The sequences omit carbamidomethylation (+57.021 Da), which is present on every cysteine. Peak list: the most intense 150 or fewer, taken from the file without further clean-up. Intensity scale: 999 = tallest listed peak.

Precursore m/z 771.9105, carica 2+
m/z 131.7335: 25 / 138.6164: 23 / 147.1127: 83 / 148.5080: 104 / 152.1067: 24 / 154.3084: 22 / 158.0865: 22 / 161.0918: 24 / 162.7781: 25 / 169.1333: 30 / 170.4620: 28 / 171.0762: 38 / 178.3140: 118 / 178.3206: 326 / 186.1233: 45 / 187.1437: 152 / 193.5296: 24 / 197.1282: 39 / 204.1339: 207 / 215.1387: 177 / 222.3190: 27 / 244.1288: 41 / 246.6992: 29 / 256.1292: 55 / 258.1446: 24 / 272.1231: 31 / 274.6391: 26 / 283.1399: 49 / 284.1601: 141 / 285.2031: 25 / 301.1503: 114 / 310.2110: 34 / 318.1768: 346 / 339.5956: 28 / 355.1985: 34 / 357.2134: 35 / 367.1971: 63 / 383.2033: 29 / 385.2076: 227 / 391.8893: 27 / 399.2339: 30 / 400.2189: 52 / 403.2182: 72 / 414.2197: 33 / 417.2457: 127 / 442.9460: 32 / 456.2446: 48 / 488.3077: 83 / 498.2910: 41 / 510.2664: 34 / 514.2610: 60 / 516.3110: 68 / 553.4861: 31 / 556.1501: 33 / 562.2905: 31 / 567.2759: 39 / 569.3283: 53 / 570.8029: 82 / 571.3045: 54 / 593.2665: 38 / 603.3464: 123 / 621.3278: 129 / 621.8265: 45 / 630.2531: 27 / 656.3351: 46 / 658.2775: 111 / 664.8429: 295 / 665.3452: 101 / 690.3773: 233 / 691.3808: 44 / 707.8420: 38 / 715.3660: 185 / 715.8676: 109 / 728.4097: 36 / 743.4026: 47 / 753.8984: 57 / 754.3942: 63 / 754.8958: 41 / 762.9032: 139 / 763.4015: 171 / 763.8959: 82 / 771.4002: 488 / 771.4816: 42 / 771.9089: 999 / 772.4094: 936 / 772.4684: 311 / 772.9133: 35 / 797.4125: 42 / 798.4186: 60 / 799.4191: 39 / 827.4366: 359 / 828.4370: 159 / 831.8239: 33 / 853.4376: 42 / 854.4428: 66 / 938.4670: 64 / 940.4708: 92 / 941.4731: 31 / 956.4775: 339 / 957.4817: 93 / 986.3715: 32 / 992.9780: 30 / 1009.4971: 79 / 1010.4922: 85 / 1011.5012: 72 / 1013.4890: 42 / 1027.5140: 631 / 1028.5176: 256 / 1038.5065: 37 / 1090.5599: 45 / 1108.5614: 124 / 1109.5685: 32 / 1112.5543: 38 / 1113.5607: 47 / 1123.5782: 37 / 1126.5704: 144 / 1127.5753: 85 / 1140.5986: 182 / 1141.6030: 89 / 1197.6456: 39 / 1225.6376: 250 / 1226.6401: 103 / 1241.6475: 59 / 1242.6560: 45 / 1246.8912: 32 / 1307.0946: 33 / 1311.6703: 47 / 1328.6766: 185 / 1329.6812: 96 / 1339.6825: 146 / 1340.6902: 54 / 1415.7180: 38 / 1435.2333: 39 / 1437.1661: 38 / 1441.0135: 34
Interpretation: LTSTLAEHSSVVNGK
Confidence: high
Lower-ranked matches: none
Formula: C65H111N19O24
Precursor mass error: +1.0 ppm
Explained intensity: 65%
Bonds covered: 13 of 14
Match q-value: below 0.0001
Peak annotations: y1 (147.1127), y2-H2O (186.1233), a2 (187.1437), b2-H2O (197.1282), y2 (204.1339), b2 (215.1387), b3-H2O (284.1601), y3-NH3 (301.1503), y3 (318.1768), b4-H2O (385.2076), y4-H2O (399.2339), y4-NH3 (400.2189), b4 (403.2182), y8^2 (414.2197), y4 (417.2457), b5-H2O (498.2910), b10^2 (514.2610), y11-NH3^2 (562.2905), b6-H2O (569.3283), y11^2 (570.8029), y11^2+i (571.3045), y6 (603.3464), y12^2 (621.3278), y12^2+i (621.8265), y13-NH3^2 (656.3351), y13^2 (664.8429), y13^2+i (665.3452), y7 (690.3773), y7+i (691.3808), y14^2 (715.3660), y14^2+i (715.8676), parent-H2O^2 (762.9032), parent-NH3^2 (763.4015), parent^2 (771.9089), parent^2+i (772.4094), parent^2+2i (772.9133), y8 (827.4366), y8+i (828.4370), b8 (853.4376), y9-H2O (938.4670), b9 (940.4708), b9+i (941.4731), y9 (956.4775), y9+i (957.4817), b10-H2O (1009.4971), y10-NH3 (1010.4922), y10-NH3+i (1011.5012), b11-H2O (1108.5614), b11-H2O+i (1109.5685), y11-NH3 (1123.5782), b11 (1126.5704), b11+i (1127.5753), y11 (1140.5986), y11+i (1141.6030), a12 (1197.6456), b12 (1225.6376), b12+i (1226.6401), y12 (1241.6475), y12+i (1242.6560), y13 (1328.6766), y13+i (1329.6812), b13 (1339.6825), b13+i (1340.6902)

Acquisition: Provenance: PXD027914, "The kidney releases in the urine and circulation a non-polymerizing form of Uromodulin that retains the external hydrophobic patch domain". Protease used: trypsin. Fragmentation type: HCD.